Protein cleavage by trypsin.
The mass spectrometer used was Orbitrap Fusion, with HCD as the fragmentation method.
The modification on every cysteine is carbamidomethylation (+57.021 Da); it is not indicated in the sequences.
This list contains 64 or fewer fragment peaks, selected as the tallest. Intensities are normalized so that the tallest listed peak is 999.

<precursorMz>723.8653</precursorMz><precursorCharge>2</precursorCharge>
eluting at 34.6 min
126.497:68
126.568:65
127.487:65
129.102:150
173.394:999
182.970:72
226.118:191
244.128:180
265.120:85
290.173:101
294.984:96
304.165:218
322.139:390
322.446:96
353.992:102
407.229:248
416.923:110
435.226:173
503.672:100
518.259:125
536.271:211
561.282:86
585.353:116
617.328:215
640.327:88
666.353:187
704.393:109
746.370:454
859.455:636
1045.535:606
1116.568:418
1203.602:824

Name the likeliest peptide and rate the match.
DKSAWLQ[Deamidated]ALEER
Confidence in the match: 99%
Other candidates: none in contention

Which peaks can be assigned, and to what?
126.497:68 unassigned
126.568:65 unassigned
127.487:65 unassigned
129.102:150 unassigned
173.394:999 unassigned
182.970:72 unassigned
226.118:191 b2-18
244.128:180 b2
265.120:85 unassigned
290.173:101 unassigned
294.984:96 unassigned
304.165:218 y2
322.139:390 unassigned
322.446:96 unassigned
353.992:102 unassigned
407.229:248 unassigned
416.923:110 unassigned
435.226:173 unassigned
503.672:100 unassigned
518.259:125 unassigned
536.271:211 unassigned
561.282:86 unassigned
585.353:116 unassigned
617.328:215 y5
640.327:88 unassigned
666.353:187 y11(2+)
704.393:109 unassigned
746.370:454 y6
859.455:636 y7
1045.535:606 y8
1116.568:418 y9
1203.602:824 y10